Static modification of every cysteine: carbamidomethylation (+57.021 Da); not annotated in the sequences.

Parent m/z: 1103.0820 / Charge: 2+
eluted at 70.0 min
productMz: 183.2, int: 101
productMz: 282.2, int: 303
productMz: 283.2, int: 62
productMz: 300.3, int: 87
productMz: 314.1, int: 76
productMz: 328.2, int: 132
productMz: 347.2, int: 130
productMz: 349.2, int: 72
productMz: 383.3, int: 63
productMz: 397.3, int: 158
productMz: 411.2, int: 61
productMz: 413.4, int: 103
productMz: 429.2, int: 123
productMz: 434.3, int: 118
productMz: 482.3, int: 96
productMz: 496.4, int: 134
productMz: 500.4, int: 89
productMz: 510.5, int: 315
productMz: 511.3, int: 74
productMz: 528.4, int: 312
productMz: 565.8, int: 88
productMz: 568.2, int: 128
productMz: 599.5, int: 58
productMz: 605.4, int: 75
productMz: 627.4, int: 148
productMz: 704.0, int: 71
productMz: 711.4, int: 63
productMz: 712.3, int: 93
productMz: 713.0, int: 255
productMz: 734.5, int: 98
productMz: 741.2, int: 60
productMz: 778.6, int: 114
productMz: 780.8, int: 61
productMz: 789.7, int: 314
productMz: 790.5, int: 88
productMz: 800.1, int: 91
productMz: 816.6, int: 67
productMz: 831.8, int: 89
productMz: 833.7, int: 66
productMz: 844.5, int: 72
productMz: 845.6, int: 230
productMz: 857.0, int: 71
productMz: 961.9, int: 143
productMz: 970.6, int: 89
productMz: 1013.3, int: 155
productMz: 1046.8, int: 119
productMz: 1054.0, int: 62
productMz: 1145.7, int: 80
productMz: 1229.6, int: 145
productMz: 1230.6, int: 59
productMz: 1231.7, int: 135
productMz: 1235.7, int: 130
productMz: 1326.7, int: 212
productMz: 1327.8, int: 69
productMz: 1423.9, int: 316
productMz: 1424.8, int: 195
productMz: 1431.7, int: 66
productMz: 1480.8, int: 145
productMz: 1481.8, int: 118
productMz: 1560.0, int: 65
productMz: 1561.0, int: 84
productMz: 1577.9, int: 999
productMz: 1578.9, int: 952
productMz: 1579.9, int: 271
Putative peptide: VTVLDVPGPPGPVEISNVSAEK via the M+1 peak
How sure: 0.25
Not ruled out: VTVLDVPGPPGPVEISN[+0.9840]VSAEK 0.15
Neutral mass: 2204.149 Da (M+1 peak)
Assignments for the leading candidate: 183.2 = b2-H2O, 282.2 = b3-H2O, 300.3 = b3, 347.2 = y3, 413.4 = b4, 434.3 = y4, 500.4 = a5, 528.4 = b5, 599.5 = a6, 627.4 = b6, 734.5 = y7, 789.7 = y16++, 1229.6 = y12, 1230.6 = y12 isotope, 1326.7 = y13, 1327.8 = y13 isotope, 1423.9 = y14, 1424.8 = y14 isotope, 1480.8 = y15, 1481.8 = y15 isotope, 1577.9 = y16, 1578.9 = y16 isotope

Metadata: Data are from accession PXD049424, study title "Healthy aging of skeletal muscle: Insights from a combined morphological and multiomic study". Sample source (organism): Homo sapiens. Sample conditions: material: skeletal muscle biopsy; clinical group: healthy (no neuromuscular disorder); extract: whole tissue protein lysate, tryptic digest. Protein cleavage by trypsin. Spectra from Orbitrap Fusion Lumos, fragmentation method HCD. Fragments were measured at unit resolution, so match them within 0.5 m/z.